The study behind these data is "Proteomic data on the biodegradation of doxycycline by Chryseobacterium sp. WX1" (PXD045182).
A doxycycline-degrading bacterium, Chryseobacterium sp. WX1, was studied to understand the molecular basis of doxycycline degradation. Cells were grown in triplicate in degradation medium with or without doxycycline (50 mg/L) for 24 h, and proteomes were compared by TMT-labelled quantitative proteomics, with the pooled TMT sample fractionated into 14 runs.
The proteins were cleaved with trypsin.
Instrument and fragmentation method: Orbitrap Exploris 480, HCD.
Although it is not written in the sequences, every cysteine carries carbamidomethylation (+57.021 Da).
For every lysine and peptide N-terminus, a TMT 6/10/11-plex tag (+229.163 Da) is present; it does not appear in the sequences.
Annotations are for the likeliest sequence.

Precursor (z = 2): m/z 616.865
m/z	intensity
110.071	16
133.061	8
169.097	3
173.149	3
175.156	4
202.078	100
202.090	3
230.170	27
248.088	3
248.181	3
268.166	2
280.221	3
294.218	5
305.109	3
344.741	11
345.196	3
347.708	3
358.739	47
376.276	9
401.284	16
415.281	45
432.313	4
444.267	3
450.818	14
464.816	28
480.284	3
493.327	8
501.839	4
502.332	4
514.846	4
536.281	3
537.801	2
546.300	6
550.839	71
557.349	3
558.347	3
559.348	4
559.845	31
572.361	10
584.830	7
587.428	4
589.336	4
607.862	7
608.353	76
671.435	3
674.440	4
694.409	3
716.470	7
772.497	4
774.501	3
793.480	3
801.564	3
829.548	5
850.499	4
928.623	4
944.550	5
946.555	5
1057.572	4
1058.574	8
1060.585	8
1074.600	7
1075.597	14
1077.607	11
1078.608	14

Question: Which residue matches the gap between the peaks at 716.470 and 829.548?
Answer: Gap of 113.078 observed, consistent with residue mass 113.084 for leucine or isoleucine (L/I).

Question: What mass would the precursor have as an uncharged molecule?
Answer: 1231.715 Da, obtained as 2 × (m/z − 1.00728).

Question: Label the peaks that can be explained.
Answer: 133.061 y1 | 248.088 y2 | 305.109 y3 | 587.428 b1 | 716.470 b2 | 829.548 b3 | 928.623 b4 | 464.816 b4(2+) | 493.327 b5(2+) | 550.839 b6(2+) | 801.564 a3 | 607.862 p-H2O(2+) | 608.353 p-NH3(2+) | 230.170 intact tag

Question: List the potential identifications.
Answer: KEIVGDN, probability 99%